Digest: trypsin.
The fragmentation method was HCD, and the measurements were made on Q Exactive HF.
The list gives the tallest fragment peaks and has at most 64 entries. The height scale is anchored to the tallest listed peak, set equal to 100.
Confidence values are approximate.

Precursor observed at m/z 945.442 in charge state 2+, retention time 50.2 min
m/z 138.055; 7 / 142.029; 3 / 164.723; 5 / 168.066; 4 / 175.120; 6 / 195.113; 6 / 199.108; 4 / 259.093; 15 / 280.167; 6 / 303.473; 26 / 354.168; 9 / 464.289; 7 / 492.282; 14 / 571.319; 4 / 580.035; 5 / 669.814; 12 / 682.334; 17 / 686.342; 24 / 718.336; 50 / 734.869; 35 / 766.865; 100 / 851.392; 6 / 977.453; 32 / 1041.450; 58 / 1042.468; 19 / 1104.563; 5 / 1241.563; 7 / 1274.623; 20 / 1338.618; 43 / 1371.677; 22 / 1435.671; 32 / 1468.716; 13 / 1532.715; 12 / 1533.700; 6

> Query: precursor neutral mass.
Evaluating 2 × (m/z − 1.00728) gives 1888.869 Da.

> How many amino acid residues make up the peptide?
Its length is 16 residues.

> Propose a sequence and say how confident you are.
EEVPPPTVPM[Oxidation]DYSWAR
P(correct): 99%

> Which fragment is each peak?
y13(2+) = 766.865, y8 = 1041.450, y12(2+) = 718.336, y11 = 1338.618, y13-64(2+) = 734.869, y8-64 = 977.453, y12 = 1435.671, y12-64(2+) = 686.342, y12-64 = 1371.677, y11-64 = 1274.623, y5 = 682.334, b2 = 259.093, int. PPPTV = 492.282, y13-64 = 1468.716, y11(2+) = 669.814, y13 = 1532.715, y10 = 1241.563, int. PP = 195.113, y1 = 175.120, int. PT = 199.108

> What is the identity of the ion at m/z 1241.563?
The ion observed at m/z 1241.563 is y10. It represents the last 10 residues (TVPMDYSWAR), charge 1+.